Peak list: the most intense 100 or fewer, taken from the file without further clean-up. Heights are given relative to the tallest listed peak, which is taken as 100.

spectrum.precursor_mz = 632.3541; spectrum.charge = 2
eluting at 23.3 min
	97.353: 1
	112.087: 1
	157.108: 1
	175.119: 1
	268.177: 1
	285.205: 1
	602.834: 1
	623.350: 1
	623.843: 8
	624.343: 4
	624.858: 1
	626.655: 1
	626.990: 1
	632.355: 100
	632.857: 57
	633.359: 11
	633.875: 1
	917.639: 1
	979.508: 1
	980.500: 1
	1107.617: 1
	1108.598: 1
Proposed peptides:
1. RKPHQLSGGQR (prob. 0.90)
Modifications: none
Share of listed intensity explained: 99%
Backbone bonds with an ion: 3 of 10
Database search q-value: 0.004
Source protein: Spermidine/putrescine import ATP-binding protein PotA (spuF, Q88CK1)
Location: 148-158
Stretches of unproven order: P3-Q10
Annotated peaks: y1 +R = 175.12, y9 = 979.51, y10 +K = 1107.62, b2 +RK = 285.21, y1-H2O = 157.11, b2-NH3 = 268.18, precursor-H2O(2+) = 623.35, precursor-NH3(2+) = 623.84, precursor(2+) = 632.36, R-NH3 immonium = 112.09, precursor-NH3(2+) iso1 = 624.34, precursor(2+) iso1 = 632.86, precursor(2+) iso2 = 633.36

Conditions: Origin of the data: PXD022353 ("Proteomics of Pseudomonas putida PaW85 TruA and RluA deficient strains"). Species: Pseudomonas putida KT2440. Sample details: strain: PaW85 (KT2440 isogenic); material: whole cells; genotype: truA deletion; medium: M9 glucose + casamino acids; time: mid-log phase. Proteolytic enzyme: trypsin. What were the spectra measured on? LTQ Orbitrap XL.